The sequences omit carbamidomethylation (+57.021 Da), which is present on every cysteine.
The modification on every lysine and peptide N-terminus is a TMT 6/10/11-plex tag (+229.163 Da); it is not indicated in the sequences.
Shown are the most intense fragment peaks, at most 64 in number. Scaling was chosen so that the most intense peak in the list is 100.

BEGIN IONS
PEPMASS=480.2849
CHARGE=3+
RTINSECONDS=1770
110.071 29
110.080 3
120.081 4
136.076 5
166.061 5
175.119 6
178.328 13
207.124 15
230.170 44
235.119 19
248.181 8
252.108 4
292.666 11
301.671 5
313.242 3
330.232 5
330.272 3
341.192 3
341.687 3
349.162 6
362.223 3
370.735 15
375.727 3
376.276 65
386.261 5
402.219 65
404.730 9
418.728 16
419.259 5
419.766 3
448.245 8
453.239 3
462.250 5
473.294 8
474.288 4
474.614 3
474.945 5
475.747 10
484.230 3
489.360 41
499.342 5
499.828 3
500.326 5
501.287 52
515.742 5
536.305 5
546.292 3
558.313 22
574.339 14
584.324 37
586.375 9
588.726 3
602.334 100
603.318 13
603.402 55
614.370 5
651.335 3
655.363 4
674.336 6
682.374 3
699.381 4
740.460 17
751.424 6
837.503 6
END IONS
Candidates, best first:
1) SVADPHNLK | confident
Modified residues: only the fixed ones
Bond coverage: 5 of 8
Measured neutral mass: 1437.833 Da
Interpreted peaks:
376.276 y(1)+
489.360 y(2)+
603.402 y(3)+
740.460 y(4)+
370.735 y(4)++
837.503 y(5)+
419.259 y(5)++
602.334 b(4)+
699.381 b(5)+
418.728 b(6)++
475.747 b(7)++
586.375 y(3)-NH3+
362.223 y(4)-NH3++
584.324 b(4)-H2O+
574.339 a(4)+
474.288 p-H2O+++
474.614 p-NH3+++
207.124 int. PH-CO
235.119 int. PH
252.108 int. HN
349.162 int. PHN
110.071 H immonium
230.170 cleaved tag
474.945 p-NH3+++ M+1

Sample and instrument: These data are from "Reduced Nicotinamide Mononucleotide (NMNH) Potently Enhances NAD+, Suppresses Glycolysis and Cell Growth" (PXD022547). Sample source (organism): Homo sapiens. Proteins extracted in 8 M urea, reduced, alkylated, trypsin digested 14 h, TMT sixplex labelled, pooled, desalted, HPLC fractionated; nano-LC-MS/MS on Orbitrap Fusion Lumos in data-dependent acquisition. The sample: material: cultured cells. The peptides result from digestion with trypsin. Mass spectrometer: Orbitrap Fusion Lumos. Fragmentation method: HCD.